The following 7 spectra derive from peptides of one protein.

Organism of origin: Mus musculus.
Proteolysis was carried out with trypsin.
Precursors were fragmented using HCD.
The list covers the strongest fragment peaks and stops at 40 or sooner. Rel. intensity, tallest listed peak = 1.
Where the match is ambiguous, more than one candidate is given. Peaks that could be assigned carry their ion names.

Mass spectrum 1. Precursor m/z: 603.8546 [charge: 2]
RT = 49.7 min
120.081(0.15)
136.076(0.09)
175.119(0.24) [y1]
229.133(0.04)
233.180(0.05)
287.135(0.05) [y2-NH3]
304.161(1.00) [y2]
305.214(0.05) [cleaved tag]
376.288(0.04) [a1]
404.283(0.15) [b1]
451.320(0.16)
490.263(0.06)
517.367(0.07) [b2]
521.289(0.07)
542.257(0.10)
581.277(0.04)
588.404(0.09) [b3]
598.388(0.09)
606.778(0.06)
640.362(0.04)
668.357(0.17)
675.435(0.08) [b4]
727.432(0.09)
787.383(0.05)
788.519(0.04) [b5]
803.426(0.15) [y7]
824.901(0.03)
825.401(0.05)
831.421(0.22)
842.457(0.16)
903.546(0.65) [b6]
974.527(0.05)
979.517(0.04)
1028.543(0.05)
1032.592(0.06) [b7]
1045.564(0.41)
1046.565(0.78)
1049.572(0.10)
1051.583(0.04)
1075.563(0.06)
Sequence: (+304.21)-VLASLDER
P(correct): 99%

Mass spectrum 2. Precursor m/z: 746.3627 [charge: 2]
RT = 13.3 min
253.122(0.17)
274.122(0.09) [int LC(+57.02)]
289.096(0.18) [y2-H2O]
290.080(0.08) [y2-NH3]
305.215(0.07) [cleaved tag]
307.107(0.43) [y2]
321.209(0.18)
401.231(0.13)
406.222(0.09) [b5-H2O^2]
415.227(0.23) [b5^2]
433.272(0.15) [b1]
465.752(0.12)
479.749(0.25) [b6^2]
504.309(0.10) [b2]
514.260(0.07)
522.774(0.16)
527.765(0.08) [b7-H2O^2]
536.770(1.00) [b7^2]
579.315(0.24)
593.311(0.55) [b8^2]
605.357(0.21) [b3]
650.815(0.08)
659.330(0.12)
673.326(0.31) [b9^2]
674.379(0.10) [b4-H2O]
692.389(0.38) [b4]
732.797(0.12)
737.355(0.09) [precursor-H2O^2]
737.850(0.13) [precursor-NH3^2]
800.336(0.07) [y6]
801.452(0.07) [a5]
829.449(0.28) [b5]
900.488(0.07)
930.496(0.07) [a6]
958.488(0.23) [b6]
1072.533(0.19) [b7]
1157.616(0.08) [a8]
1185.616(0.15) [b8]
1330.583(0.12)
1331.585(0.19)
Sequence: (+304.21)-QATSHENLC(+57.02)Q
P(correct): 99%

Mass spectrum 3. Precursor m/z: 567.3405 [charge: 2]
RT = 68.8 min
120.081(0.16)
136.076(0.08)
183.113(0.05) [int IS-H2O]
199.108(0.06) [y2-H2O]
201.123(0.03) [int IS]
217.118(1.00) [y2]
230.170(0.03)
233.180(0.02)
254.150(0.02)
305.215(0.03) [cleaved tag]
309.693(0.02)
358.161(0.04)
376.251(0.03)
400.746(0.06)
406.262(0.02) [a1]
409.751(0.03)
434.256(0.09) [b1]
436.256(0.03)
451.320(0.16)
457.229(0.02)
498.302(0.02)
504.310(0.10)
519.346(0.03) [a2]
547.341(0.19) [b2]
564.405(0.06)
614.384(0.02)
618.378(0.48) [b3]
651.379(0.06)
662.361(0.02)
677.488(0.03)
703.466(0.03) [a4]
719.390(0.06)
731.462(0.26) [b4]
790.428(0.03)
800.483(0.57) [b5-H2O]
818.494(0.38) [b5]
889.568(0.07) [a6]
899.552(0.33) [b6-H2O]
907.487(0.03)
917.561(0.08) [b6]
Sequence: (+304.21)-ELAISVPT
P(correct): 99%

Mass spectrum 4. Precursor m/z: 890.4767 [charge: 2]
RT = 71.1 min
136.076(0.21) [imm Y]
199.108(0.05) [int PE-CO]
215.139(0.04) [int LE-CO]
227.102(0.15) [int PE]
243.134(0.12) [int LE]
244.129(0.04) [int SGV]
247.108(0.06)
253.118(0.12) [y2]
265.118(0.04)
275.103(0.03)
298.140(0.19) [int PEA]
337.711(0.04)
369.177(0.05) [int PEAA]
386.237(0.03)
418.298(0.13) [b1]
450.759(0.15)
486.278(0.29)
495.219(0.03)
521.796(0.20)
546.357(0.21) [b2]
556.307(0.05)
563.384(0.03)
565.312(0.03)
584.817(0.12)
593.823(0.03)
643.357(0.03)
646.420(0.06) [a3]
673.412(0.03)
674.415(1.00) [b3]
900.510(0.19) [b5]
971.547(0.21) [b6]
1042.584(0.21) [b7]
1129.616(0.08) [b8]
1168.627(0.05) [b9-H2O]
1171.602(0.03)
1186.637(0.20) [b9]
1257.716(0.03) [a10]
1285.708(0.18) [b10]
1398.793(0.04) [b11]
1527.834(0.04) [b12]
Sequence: (+304.21)-LQQPEAASGVLEYA
P(correct): 99%

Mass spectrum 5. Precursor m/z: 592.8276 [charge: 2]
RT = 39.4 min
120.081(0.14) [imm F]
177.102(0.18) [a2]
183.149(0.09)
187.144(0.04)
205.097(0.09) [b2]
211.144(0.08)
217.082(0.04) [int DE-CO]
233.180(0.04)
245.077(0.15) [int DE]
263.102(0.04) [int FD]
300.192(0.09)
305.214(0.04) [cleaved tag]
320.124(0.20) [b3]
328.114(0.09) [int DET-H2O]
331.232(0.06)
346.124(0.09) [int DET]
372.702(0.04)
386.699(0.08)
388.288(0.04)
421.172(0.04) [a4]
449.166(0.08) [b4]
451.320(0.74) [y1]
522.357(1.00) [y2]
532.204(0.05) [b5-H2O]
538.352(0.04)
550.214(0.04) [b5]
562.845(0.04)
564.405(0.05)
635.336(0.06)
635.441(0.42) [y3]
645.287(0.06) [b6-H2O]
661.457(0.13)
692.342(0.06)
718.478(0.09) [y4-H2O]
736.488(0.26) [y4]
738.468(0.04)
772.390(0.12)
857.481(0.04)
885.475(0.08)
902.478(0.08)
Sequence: GFDETLAK(+304.21)
P(correct): 99%

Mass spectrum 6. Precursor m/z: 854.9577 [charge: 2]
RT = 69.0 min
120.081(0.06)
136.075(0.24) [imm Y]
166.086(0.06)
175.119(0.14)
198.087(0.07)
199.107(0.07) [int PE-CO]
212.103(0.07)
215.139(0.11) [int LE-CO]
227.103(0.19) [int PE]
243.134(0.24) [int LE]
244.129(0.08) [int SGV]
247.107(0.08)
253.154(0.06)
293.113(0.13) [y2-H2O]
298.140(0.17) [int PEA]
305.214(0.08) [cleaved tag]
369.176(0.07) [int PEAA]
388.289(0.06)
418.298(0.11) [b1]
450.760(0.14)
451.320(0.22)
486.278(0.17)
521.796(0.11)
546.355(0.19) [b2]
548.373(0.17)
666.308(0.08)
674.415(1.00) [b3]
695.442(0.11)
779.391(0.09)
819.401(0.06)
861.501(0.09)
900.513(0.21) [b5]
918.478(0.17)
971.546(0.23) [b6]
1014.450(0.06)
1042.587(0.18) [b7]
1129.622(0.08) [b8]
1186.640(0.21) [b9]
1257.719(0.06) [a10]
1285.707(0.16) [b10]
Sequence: (+304.21)-LQQPEAASGVLEY
P(correct): 99%

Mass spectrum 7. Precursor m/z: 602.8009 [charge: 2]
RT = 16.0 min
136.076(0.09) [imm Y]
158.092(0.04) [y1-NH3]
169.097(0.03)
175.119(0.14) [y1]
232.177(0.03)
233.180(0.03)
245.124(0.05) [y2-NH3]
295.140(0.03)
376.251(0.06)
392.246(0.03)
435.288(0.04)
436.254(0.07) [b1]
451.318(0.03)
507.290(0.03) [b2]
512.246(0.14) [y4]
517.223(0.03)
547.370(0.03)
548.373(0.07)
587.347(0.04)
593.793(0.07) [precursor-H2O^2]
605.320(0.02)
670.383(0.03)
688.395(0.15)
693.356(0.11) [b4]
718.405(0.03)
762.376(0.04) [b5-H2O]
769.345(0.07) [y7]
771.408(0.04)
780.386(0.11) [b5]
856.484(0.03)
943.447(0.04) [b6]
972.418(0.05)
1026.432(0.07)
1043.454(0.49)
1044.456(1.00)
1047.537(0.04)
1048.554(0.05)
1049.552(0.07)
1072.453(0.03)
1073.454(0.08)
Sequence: (+304.21)-MAGESYSR
P(correct): 99%

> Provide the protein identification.
Serine/threonine-protein kinase mTOR (Mtor, Q9JLN9).